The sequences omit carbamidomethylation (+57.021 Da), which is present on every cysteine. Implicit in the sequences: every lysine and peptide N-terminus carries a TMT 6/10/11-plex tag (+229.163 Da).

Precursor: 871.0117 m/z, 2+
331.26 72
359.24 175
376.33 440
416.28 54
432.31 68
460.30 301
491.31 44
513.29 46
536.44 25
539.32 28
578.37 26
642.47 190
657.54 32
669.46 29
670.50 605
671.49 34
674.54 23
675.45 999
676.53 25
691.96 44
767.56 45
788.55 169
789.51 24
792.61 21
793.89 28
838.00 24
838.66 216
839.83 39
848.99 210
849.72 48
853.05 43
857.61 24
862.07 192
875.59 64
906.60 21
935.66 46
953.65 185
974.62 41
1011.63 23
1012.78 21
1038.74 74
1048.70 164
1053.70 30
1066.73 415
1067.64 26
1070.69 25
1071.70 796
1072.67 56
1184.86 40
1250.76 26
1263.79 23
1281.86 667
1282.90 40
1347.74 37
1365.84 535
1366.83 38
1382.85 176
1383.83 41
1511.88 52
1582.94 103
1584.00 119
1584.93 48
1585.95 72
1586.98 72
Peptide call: ETPLPVSLPSDK
Confidence: almost certain, 99%
Elemental formula: C73[13C]8H135N15[15N]2O24
Mass error: +0.8 ppm
Share of listed intensity explained: 87%
Measured neutral mass: 1740.009 Da
Order not shown by the fragments: none
Ion assignments: 376.33 = y1, 491.31 = y2, 578.37 = y3, 675.45 = y4, 788.55 = y5, 875.59 = y6, 974.62 = y7, 1071.70 = y8, 536.44 = y8²⁺, 1184.86 = y9, 1281.86 = y10, 1382.85 = y11, 691.96 = y11²⁺, 359.24 = b1, 460.30 = b2, 670.50 = b4, 767.56 = b5, 953.65 = b7, 1066.73 = b8, 1250.76 = b10, 1365.84 = b11, 657.54 = y4-H2O, 857.61 = y6-H2O, 1053.70 = y8-H2O, 1263.79 = y10-H2O, 539.32 = b3-H2O, 935.66 = b7-H2O, 1048.70 = b8-H2O, 1347.74 = b11-H2O, 331.26 = a1, 432.31 = a2, 642.47 = a4, 838.66 = a6, 1038.74 = a8, 862.07 = p-H2O²⁺, 671.49 = b4 iso1, 676.53 = y4 iso1, 789.51 = y5 iso1, 1067.64 = b8 iso1, 1072.67 = y8 iso1, 1282.90 = y10 iso1, 1366.83 = b11 iso1, 1383.83 = y11 iso1

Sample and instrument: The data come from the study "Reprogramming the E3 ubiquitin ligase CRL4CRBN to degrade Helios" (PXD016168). Sampled organism(s): Homo sapiens. Experimental condition: run type: fraction series; strain: Jurkat; material: cells; health: T-cell acute lymphoblastic leukemia cell line; time: 4 hours; tmt channels: vehicle (DMSO) x3, ALV1 1 µM, ALV2 1 µM; fraction: 22. Enzymatic digestion was performed using trypsin. Fragmentation by CID; spectra measured on Orbitrap Fusion Lumos. Low-resolution MS/MS; allow 0.5 m/z on fragment masses.